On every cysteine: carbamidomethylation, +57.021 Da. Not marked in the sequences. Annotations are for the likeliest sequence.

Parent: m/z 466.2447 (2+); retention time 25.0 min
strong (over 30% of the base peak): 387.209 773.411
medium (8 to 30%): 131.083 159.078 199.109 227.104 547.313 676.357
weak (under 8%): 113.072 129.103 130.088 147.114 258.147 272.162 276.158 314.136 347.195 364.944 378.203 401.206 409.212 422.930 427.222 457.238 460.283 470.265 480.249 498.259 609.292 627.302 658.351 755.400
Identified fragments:
129.10 → y1-18
130.09 → y1-17
131.08 → a2
147.11 → y1
159.08 → b2
199.11 → TP internal
227.10 → PE internal
258.15 → y2-18
272.16 → SLA internal
276.16 → y2
314.14 → PES internal
347.20 → y3
378.20 → y7-18^2
387.21 → y7^2
401.21 → ESLA internal
427.22 → PESL internal
457.24 → precursor-18^2
460.28 → y4
498.26 → PESLA internal
547.31 → y5
627.30 → PESLAE internal
658.35 → y6-18
676.36 → y6
755.40 → y7-18
773.41 → y7
Assignment: GTPESLAEK (99%)
Elemental formula: C39H66N10O16 | Theoretical neutral mass: 930.4658 Da | Error: +9.7 ppm | Intensity explained: 94% | Bond coverage: 7 of 8

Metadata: Source species: Homo sapiens. Proteins were cut into peptides with trypsin. Frag. method: HCD.